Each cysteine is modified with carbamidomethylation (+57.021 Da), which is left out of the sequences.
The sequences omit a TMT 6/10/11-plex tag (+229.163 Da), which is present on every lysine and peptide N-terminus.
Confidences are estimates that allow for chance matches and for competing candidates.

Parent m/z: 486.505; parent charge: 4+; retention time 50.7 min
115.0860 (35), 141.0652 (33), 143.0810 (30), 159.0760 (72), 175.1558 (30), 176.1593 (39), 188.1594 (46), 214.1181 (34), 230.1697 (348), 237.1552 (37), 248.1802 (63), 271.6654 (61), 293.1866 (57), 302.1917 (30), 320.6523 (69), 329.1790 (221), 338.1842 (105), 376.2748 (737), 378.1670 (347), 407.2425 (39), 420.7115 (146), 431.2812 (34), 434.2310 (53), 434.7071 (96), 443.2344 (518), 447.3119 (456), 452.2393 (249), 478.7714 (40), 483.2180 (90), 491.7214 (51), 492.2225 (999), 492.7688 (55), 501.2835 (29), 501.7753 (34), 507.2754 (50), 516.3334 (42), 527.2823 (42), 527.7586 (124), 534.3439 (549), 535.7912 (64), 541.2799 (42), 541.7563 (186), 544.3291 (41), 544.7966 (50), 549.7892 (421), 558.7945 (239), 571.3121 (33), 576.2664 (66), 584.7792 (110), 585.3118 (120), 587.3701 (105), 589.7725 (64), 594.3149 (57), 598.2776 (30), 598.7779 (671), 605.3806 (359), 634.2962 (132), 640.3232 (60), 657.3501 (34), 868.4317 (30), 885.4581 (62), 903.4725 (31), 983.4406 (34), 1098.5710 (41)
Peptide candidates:
* SRS[Phospho]DIDVNAAASAK - 55%
* S[Phospho]RSDIDVNAAASAK - 45%
Protein's organism: Homo sapiens
Measured neutral mass: 1941.991 Da
Annotation (first sequence): 376.2748 [y1], 447.3119 [y2], 534.3439 [y3], 605.3806 [y4], 237.1552 [b2++], 320.6523 [b3++], 378.1670 [b4++], 434.7071 [b5++], 983.4406 [b6], 492.2225 [b6++], 541.7563 [b7++], 598.7779 [b8++], 634.2962 [b9++], 516.3334 [y3-H2O], 587.3701 [y4-H2O], 271.6654 [b3-H3PO4++], 657.3501 [b4-H3PO4], 329.1790 [b4-H3PO4++], 885.4581 [b6-H3PO4], 443.2344 [b6-H3PO4++], 483.2180 [b6-H2O++], 492.7688 [b7-H3PO4++], 1098.5710 [b8-H3PO4], 549.7892 [b8-H3PO4++], 589.7725 [b8-H2O++], 585.3118 [b9-H3PO4++], 115.0860 [int(AA-CO)], 141.0652 [int(AS-H2O)], 143.0810 [int(AA)], 159.0760 [int(AS)], 214.1181 [int(VN)], 230.1697 [intact tag]

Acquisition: Species sampled: Homo sapiens. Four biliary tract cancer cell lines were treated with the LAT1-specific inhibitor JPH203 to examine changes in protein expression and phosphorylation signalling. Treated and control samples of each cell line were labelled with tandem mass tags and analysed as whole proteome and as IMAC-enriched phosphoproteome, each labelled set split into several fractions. The sample: strain: KKU-213; material: biliary tract cancer cells; extract: IMAC phosphopeptide enrichment. Cleaved with trypsin. The instrument used was Q Exactive.